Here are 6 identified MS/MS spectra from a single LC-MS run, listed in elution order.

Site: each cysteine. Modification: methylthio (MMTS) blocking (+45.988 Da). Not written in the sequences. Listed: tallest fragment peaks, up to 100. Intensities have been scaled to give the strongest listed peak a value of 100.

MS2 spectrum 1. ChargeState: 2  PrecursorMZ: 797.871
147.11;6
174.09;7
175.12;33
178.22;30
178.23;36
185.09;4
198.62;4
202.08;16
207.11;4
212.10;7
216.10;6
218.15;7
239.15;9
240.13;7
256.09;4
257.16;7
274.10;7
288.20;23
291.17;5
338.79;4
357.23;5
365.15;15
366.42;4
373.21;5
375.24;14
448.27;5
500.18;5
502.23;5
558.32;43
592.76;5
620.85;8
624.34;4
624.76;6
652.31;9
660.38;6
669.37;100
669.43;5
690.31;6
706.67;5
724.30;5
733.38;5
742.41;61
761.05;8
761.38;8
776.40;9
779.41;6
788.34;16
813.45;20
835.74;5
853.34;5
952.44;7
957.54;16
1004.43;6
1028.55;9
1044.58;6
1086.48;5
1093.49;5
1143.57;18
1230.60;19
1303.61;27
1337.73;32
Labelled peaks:
* 147.11 = y1 +K
* 291.17 = y3 +GS
* 558.32 = y6 +PGL
* 742.41 = y8 +PS
* 813.45 = y9 +A
* 1028.55 = y11 +SQ
* 1143.57 = y12 +N[Deamidated]
* 1230.60 = y13 +S
* 202.08 = b2 +NS
* 365.15 = b3 +Y
* 853.34 = b8
* 174.09 = a2
Peptide call: NSYSN[Deamidated]SQAPSPGLGSK - 98%
Modified residues: deamidation on N5
Intensity explained: 29%

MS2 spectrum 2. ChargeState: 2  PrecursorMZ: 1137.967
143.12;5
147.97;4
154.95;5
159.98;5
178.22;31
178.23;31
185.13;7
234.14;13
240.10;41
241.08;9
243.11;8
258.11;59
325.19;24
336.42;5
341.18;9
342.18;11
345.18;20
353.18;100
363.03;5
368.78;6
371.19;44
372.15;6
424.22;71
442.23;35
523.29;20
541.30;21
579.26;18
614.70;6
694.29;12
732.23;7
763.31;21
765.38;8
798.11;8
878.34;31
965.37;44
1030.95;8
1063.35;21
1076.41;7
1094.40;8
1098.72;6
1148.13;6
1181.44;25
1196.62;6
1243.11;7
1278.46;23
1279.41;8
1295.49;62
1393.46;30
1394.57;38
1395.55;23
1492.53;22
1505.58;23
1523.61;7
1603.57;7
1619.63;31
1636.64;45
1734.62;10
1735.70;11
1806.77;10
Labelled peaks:
* 234.14 = y2 +SK
* 579.26 = y5 +SEE
* 694.29 = y6 +D
* 1063.35 = y9 +SDS[Phospho]
* 1279.41 = y11 +SE
* 1393.46 = y12 +N
* 1492.53 = y13 +V
* 1734.62 = y15 +NQ
* 258.11 = b2 +EQ
* 371.19 = b3 +L
* 442.23 = b4 +A
* 541.30 = b5 +V
* 345.18 = y3-H2O
* 763.31 = y7-H3PO4
* 878.34 = y8-H3PO4
* 965.37 = y9-H3PO4
* 1181.44 = y11-H3PO4
* 1295.49 = y12-H3PO4
* 1603.57 = y14-NH3
* 1806.77 = y17-H3PO4
* 240.10 = b2-H2O
* 241.08 = b2-NH3
* 353.18 = b3-H2O
* 424.22 = b4-H2O
* 523.29 = b5-H2O
* 765.38 = b7-H2O
* 185.13 = int LA
* 243.11 = int NQ
* 342.18 = int VNQ
Peptide call: EQLAVNQVNSESDS[Phospho]DSEESK - 98%
Modified residues: phosphorylation on S14
Intensity explained: 66%

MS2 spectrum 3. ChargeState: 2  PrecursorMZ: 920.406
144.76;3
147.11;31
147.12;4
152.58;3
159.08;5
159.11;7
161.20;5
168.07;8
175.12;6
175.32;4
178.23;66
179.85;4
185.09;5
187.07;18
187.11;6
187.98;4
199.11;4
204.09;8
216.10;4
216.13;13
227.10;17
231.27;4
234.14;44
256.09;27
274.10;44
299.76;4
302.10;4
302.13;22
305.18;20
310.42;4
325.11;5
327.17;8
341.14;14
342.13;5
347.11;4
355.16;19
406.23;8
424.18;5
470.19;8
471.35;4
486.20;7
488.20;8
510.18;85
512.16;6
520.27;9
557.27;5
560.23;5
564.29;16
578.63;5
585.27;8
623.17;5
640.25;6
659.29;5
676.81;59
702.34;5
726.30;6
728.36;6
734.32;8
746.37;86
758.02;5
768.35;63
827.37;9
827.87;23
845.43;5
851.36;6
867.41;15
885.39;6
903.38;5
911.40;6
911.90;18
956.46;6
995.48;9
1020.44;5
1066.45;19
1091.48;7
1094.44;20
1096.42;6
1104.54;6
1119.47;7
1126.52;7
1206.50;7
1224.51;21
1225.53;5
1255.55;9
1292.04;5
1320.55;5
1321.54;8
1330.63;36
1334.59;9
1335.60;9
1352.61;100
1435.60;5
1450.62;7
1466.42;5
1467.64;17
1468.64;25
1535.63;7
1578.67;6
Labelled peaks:
* 147.11 = y1 +K
* 234.14 = y2 +S
* 305.18 = y3 +A
* 406.23 = y4 +T
* 520.27 = y5 +N
* 768.35 = y7 +PE[Cation:Na]
* 867.41 = y8 +V
* 995.48 = y9 +Q
* 1126.52 = y10 +M
* 1255.55 = y11 +E
* 1352.61 = y12 +P
* 676.81 = y12++
* 1467.64 = y13 +D
* 734.32 = y13++
* 827.37 = y15++ +SV
* 187.07 = b2 +AD
* 274.10 = b3 +S
* 488.20 = b5 +VD
* 1320.55 = b12
* 1535.63 = b14 +NT
* 216.13 = y2-H2O
* 1334.59 = y12-H2O
* 1335.60 = y12-NH3
* 1450.62 = y13-NH3
* 256.09 = b3-H2O
* 355.16 = b4-H2O
* 470.19 = b5-H2O
* 159.08 = a2
* 911.40 = precursor-H2O++
* 911.90 = precursor-NH3++
* 159.11 = int SV-CO
* 187.11 = int SV
* 199.11 = int PE-CO
* 216.10 = int NT
* 227.10 = int PE
* 302.13 = int DSV
* 342.13 = int DPE
* 486.20 = int PEMQ
* 585.27 = int PEMQV
* 1468.64 = y13 M+1
Peptide call: ADSVDPEMQVPENTASK and a sodium ion in place of a proton (+21.982 Da), position not fixed by the fragments - 90%

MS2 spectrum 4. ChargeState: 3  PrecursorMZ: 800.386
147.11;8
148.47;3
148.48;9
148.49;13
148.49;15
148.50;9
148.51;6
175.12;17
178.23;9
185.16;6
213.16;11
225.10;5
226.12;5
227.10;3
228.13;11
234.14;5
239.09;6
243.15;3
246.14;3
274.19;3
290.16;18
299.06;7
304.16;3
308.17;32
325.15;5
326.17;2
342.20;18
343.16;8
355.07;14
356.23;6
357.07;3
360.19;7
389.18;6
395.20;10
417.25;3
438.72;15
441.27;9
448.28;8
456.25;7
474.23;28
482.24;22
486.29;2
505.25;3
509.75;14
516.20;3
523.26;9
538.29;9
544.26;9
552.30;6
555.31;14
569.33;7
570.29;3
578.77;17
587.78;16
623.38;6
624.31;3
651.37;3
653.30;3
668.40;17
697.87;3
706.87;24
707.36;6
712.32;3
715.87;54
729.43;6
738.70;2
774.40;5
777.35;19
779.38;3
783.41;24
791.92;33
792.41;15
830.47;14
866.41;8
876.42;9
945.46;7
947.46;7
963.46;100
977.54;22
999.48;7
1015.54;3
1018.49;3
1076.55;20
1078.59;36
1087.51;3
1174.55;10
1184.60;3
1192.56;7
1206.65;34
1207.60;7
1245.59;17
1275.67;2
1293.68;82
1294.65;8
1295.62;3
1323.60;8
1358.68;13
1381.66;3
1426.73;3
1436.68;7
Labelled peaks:
* 147.11 = y1 +K
* 234.14 = y2 +S
* 448.28 = y4 +TL
* 779.38 = y7 +SED
* 866.41 = y8 +S
* 963.46 = y9 +P
* 482.24 = y9++
* 1076.55 = y10 +L
* 1207.60 = y11 +M
* 1381.66 = y13 +SS
* 777.35 = b8
* 389.18 = b8++
* 876.42 = b9 +V
* 438.72 = b9++
* 947.46 = b10 +A
* 474.23 = b10++
* 1018.49 = b11 +A
* 509.75 = b11++
* 1192.56 = b13 +SS
* 1323.60 = b14 +M
* 1436.68 = b15 +L
* 945.46 = y9-H2O
* 1087.51 = b12-H2O
* 544.26 = b12-H2O++
* 1174.55 = b13-H2O
* 587.78 = b13-H2O++
* 653.30 = b14-H2O++
* 326.17 = int PEV
* 343.16 = int GSTP
* 516.20 = int PSSED
Peptide call: PHAGSTPEVAASSMLPSSEDTLSK - 99%
Modified residues: none
Intensity explained: 32%

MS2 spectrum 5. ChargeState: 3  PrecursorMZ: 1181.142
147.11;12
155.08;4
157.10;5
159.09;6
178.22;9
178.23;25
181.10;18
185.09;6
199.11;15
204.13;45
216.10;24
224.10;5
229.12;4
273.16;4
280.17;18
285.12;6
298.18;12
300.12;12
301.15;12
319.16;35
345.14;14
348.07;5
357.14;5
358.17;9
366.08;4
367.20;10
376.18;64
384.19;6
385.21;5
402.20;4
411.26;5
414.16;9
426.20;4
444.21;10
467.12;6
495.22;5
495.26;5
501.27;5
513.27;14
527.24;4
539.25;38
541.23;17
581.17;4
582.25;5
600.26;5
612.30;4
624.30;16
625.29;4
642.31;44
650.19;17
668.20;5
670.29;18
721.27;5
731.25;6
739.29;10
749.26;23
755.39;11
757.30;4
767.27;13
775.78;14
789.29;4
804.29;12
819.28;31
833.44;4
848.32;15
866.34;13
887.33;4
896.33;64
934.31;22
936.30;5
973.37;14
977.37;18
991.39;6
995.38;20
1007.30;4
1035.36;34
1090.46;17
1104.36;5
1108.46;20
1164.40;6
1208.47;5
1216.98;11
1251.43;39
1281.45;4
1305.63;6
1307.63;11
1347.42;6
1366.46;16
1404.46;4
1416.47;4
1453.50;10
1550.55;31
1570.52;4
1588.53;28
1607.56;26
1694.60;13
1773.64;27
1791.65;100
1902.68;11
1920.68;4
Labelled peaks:
* 147.11 = y1 +K
* 204.13 = y2 +G
* 319.16 = y3 +N[Deamidated]
* 376.18 = y4 +G
* 539.25 = y5 +Y
* 670.29 = y6 +M
* 819.28 = y7 +C
* 934.31 = y8 +D
* 1035.36 = y9 +T
* 1164.40 = y10 +E
* 1251.43 = y11 +S
* 1366.46 = y12 +D
* 1453.50 = y13 +S
* 1550.55 = y14 +P
* 775.78 = y14++
* 1607.56 = y15 +G
* 804.29 = y15++
* 1694.60 = y16 +S
* 1791.65 = y17 +P
* 896.33 = y17++
* 1920.68 = y18 +E
* 1216.98 = y23++
* 366.08 = b3 +CSE
* 467.12 = b4 +T
* 581.17 = b6 +GG
* 668.20 = b7 +S
* 767.27 = b8 +V
* 866.34 = b9 +V
* 995.38 = b10 +E
* 1108.46 = b11 +L
* 301.15 = y3-H2O
* 358.17 = y4-H2O
* 1773.64 = y17-H2O
* 887.33 = y17-H2O++
* 1902.68 = y18-H2O
* 1208.47 = y23-NH3++
* 348.07 = b3-H2O
* 650.19 = b7-H2O
* 749.26 = b8-H2O
* 848.32 = b9-H2O
* 977.37 = b10-H2O
* 1090.46 = b11-H2O
* 155.08 = int GP
* 157.10 = int PS-CO
* 181.10 = int PT-H2O
* 185.09 = int PS
* 199.11 = int PT
* 216.10 = int SQ
* 229.12 = int VE
* 280.17 = int PTV-H2O
* 298.18 = int PTV
* 300.12 = int PSD
* 345.14 = int SQE
* 357.14 = int GPSD
* 385.21 = int PTVS
* 411.26 = int LPTV
* 426.20 = int PSGPS
* 444.21 = int VSQE
* 513.27 = int PTVSQ
* 541.23 = int PSGPSD
* 642.31 = int PTVSQE
Peptide call: CSETGGSVVELPTVSQEPSGPSDSETDCMYGN[Deamidated]GK picked at isotope +1 - 90%
Modified residues: deamidation on N32
Intensity explained: 80%

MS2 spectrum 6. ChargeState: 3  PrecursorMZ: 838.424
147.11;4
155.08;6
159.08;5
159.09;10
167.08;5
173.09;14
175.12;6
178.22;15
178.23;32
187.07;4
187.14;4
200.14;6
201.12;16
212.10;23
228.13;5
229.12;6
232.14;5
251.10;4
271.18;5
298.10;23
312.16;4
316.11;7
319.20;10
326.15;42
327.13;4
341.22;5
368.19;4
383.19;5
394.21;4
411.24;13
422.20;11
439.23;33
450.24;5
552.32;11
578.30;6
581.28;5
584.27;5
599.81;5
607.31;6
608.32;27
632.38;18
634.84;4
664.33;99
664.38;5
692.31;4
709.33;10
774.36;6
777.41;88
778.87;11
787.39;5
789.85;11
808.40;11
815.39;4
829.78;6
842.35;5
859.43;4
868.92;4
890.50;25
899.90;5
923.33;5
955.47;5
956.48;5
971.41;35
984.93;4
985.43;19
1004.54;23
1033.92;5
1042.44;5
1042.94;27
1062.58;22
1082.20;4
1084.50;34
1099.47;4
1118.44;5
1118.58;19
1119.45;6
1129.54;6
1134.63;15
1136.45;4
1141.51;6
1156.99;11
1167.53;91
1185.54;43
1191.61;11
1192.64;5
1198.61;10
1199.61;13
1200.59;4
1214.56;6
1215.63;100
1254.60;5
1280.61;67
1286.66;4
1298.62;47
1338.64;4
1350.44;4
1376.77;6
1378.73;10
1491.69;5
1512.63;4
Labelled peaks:
* 175.12 = y1 +R
* 232.14 = y2 +G
* 607.31 = y5 +CII
* 664.33 = y6 +G
* 777.41 = y7 +I
* 890.50 = y8 +L
* 1004.54 = y9 +N
* 1118.58 = y10 +N
* 1215.63 = y11 +P
* 608.32 = y11++
* 1199.61 = y22++
* 187.07 = b2 +DA
* 971.41 = b9
* 1084.50 = b10 +L
* 1185.54 = b11 +T
* 1298.62 = b12 +I
* 868.92 = b16++
* 1198.61 = y11-NH3
* 599.81 = y11-NH3++
* 1167.53 = b11-H2O
* 584.27 = b11-H2O++
* 1280.61 = b12-H2O
* 159.08 = a2
* 200.14 = int NL-CO
* 212.10 = int PN
* 228.13 = int NL
* 326.15 = int PNN
* 341.22 = int NLI
* 439.23 = int IPNN
* 552.32 = int PNNLI
Peptide call: DASTQTTHELTIPNNLIGCIIGR - 99%
Modified residues: only the fixed ones
Intensity explained: 62%

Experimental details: Sample origin: Mus musculus. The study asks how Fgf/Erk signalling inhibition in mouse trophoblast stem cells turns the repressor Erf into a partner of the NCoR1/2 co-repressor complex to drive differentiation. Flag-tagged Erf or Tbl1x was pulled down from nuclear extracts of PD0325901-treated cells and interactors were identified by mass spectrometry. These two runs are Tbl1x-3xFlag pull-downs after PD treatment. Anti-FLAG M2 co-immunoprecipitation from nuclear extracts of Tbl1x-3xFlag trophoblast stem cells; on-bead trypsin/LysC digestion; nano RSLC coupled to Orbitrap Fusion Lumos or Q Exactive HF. Recorded for this sample: strain: TSGFP trophoblast stem cell line; material: trophoblast stem cells; genotype: Tbl1x-3xFlag overexpression; treatment: PD0325901; dose: 3 µM; extract: anti-FLAG co-immunoprecipitation of nuclear extract, on-bead digest; method: Orbitrap Fusion Lumos. The protease used was trypsin. Fragmentation: HCD.